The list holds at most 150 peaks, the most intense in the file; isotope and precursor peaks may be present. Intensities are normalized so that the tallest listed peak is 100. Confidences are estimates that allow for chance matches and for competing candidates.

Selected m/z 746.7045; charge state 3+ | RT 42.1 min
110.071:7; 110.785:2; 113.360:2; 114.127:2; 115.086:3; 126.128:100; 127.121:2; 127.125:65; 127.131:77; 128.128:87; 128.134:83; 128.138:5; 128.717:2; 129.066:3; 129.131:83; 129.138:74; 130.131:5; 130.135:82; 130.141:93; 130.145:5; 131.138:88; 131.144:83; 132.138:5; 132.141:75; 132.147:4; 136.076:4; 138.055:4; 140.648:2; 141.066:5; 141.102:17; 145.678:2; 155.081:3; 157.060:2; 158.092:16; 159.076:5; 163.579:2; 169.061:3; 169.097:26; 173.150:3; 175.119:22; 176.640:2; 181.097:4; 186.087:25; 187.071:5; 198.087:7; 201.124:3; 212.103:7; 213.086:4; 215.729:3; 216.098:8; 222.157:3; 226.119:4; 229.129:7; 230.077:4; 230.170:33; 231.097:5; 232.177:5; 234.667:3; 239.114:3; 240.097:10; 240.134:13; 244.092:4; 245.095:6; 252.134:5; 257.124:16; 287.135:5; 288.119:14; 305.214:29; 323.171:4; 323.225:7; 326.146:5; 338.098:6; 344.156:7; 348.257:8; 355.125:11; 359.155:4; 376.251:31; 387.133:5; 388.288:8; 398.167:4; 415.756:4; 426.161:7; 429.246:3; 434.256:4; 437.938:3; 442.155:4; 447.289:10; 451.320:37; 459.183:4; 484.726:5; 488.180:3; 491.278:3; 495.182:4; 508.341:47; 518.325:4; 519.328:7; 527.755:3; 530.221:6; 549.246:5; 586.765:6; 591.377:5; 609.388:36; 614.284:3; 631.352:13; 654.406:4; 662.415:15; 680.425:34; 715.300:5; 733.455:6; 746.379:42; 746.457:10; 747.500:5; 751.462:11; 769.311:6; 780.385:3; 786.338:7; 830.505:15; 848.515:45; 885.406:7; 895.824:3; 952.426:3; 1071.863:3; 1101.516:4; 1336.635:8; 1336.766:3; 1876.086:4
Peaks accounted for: {"451.32": "y(1) +K(tmtpro)", "508.34": "y(2) +G", "609.39": "y(3) +T", "680.43": "y(4) +A", "751.46": "y(5) +A", "848.52": "y(6) +P", "186.09": "b(2) +NA", "257.12": "b(3) +A", "344.16": "b(4) +S", "715.30": "b(7) +QQD", "786.34": "b(8) +A", "885.41": "b(9) +V", "591.38": "y(3)-18", "662.42": "y(4)-18", "733.46": "y(5)-18", "830.51": "y(6)-18", "415.76": "y(6)-18^2", "169.06": "b(2)-17", "239.11": "b(3)-18", "240.10": "b(3)-17", "326.15": "b(4)-18", "769.31": "b(8)-17", "158.09": "a(2)", "229.13": "a(3)", "129.07": "internal-GA", "141.07": "internal-AS-18", "141.10": "internal-PA-28", "159.08": "internal-AS", "169.10": "internal-PA", "187.07": "internal-DA", "198.09": "internal-SQ-18", "201.12": "internal-VT", "213.09": "internal-TE-18", "216.10": "internal-SQ", "231.10": "internal-TE", "240.13": "internal-PAA", "244.09": "internal-QD", "245.10": "internal-M(ox)P", "287.14": "internal-ASQ", "288.12": "internal-TEG", "359.16": "internal-TEGA", "459.18": "internal-SQQD", "305.21": "whole tag", "126.13": "reporter ion", "127.12": "reporter ion", "127.13": "reporter ion", "127.13": "reporter ion", "128.13": "reporter ion", "128.13": "reporter ion", "128.14": "reporter ion", "129.13": "reporter ion", "129.14": "reporter ion", "130.13": "reporter ion", "130.14": "reporter ion", "130.14": "reporter ion", "130.15": "reporter ion", "131.14": "reporter ion", "131.14": "reporter ion", "132.14": "reporter ion", "132.14": "reporter ion", "132.15": "reporter ion"}
Plausible peptides: {"NAASQQDAVTEGAM(ox)PAATGK(tmtpro)": 0.99}
Modifications: oxidation on M14 and a TMTpro tag on K20 | Formula: C85[13C]7H153N25[15N]2O35S | Calculated monoisotopic mass: 2237.0919 Da | Mass error: -0.1 ppm | Share of listed intensity explained: 79% | Bond coverage: 12 of 19 | Taxon: Mus musculus | Observed mass: 2237.092 Da | Order taken from the database: N1-A2, Q5-D7, T10-M14

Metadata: Sample organism: Mus musculus. Cleavage enzyme: trypsin. Instrument for these spectra: Orbitrap Fusion Lumos.